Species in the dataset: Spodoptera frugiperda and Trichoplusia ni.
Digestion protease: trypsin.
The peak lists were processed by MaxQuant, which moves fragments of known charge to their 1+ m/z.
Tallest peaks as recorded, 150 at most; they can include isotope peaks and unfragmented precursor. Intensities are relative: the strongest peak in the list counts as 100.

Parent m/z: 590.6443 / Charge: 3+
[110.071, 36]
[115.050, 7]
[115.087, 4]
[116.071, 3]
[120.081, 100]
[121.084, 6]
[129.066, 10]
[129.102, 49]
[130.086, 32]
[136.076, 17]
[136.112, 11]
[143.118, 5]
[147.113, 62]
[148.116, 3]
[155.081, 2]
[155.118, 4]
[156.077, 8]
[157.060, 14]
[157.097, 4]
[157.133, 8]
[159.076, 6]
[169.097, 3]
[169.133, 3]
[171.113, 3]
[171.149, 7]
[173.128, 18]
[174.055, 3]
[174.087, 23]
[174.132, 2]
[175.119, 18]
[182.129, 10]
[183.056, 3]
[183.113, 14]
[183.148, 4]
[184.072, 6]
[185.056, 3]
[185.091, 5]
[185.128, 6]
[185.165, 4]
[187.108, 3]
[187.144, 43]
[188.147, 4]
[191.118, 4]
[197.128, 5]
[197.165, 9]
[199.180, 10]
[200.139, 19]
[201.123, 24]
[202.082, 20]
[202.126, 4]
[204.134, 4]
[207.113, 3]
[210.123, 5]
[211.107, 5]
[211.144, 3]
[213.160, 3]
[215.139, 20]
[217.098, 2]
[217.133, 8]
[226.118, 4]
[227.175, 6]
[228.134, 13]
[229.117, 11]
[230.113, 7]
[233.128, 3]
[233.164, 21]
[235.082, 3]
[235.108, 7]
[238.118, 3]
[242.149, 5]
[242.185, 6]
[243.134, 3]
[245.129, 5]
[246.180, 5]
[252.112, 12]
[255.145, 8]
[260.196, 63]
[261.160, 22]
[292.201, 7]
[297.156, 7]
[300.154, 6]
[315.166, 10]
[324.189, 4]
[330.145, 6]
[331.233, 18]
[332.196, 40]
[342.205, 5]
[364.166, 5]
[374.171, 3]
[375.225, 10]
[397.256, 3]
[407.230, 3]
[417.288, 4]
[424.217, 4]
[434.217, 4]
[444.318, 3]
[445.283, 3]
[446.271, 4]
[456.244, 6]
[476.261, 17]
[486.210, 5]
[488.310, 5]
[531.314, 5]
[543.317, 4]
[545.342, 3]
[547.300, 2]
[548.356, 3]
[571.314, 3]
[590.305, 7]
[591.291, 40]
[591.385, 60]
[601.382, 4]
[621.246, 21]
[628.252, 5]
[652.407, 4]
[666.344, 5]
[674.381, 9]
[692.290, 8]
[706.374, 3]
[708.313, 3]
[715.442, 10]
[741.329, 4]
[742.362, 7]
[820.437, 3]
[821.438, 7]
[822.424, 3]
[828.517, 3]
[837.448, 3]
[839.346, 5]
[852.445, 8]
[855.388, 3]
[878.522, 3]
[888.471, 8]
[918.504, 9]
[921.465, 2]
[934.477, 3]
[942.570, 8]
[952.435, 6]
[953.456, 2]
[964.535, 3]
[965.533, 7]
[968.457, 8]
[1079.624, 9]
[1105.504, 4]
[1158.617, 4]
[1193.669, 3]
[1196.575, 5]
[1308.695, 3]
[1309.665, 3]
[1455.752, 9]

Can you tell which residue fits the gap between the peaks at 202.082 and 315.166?
The residue mass of leucine or isoleucine (L/I) is 113.084, which matches the gap of 113.084.

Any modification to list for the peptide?
No, none to report.

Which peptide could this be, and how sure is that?
NSLFDNHNINLLDIK, 99%

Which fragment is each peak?
147.113 [y1] | 260.196 [y2] | 375.225 [y3] | 488.310 [y4] | 601.382 [y5] | 715.442 [y6] | 828.517 [y7] | 942.570 [y8] | 1079.624 [y9] | 1193.669 [y10] | 1308.695 [y11] | 1455.752 [y12] | 202.082 [b2] | 315.166 [b3] | 129.102 [y1-H2O] | 130.086 [y1-NH3] | 242.185 [y2-H2O] | 531.314 [y9-H2O++] | 184.072 [b2-H2O] | 185.056 [b2-NH3] | 297.156 [b3-H2O] | 174.087 [a2] | 342.205 [internal LLD] | 456.244 [internal NLLD] | 110.071 [H immonium] | 120.081 [F immonium] | 121.084 [F immonium isotope] | 148.116 [y1 isotope]